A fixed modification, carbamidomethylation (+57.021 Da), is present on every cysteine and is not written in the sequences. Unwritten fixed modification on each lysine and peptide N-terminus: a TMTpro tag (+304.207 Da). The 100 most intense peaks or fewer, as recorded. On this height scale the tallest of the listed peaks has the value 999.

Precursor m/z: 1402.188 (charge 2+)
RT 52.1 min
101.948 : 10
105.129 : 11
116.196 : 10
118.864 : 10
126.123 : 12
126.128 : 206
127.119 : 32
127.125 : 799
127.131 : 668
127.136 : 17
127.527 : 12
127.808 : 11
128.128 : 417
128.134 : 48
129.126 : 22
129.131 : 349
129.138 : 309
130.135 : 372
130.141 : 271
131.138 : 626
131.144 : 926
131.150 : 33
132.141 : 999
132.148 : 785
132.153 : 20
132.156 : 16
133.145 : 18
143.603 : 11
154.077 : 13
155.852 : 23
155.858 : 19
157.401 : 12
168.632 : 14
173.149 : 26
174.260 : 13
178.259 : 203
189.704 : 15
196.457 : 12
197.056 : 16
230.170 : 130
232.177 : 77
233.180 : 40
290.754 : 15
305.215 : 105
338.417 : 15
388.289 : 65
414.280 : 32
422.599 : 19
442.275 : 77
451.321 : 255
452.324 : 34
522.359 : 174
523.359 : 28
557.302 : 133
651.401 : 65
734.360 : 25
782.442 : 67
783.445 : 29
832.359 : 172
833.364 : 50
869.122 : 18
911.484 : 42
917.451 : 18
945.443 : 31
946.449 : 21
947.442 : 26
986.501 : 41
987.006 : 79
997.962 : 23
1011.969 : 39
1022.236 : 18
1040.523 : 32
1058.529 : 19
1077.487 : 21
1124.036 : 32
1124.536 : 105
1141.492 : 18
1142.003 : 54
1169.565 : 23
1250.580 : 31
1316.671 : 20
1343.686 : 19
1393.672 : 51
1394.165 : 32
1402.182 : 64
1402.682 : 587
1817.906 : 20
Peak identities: 451.321: y1 +K; 522.359: y2 +A; 651.401: y3 +E; 782.442: y4 +M; 911.484: y5 +E; 1040.523: y6 +E; 1169.565: y7 +E; 986.501: y13(2+); 1124.036: y15(2+) +CD; 442.275: b1 +H; 557.302: b2 +D; 832.359: b4 +CD; 945.443: b5 +L; 1058.529: b6 +L; 414.280: a1; 917.451: a5; 1393.672: p-NH3(2+); 1402.182: p(2+); 305.215: whole tag; 126.123: tag reporter; 126.128: tag reporter; 127.119: tag reporter; 127.125: tag reporter; 127.131: tag reporter; 127.136: tag reporter; 128.128: tag reporter; 128.134: tag reporter; 129.126: tag reporter; 129.131: tag reporter; 129.138: tag reporter; 130.135: tag reporter; 130.141: tag reporter; 131.138: tag reporter; 131.144: tag reporter; 131.150: tag reporter; 132.141: tag reporter; 132.148: tag reporter; 132.153: tag reporter; 133.145: tag reporter; 452.324: y1+i; 523.359: y2+i; 783.445: y4+i; 833.364: b4+i; 946.449: b5+i; 987.006: y13(2+)+i; 1394.165: p-NH3(2+)+i
Ranked matches:
1. HDCDLLREQYEEEMEAK [0.99]
Mods: only the fixed ones
Share of listed intensity explained: 82%
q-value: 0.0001
Protein: Myosin-6 (Myh6, Q02566)
Position in protein: 1340-1356
Organism: Mus musculus
Observed mass: 2802.361 Da
Order not shown by the fragments: C3-D4, R7-Y10

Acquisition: The sample material stems from Mus musculus. Recorded for this sample: material: heart. The peptides result from digestion with trypsin. The mass spectrometer used was Orbitrap Fusion Lumos, with HCD as the fragmentation method.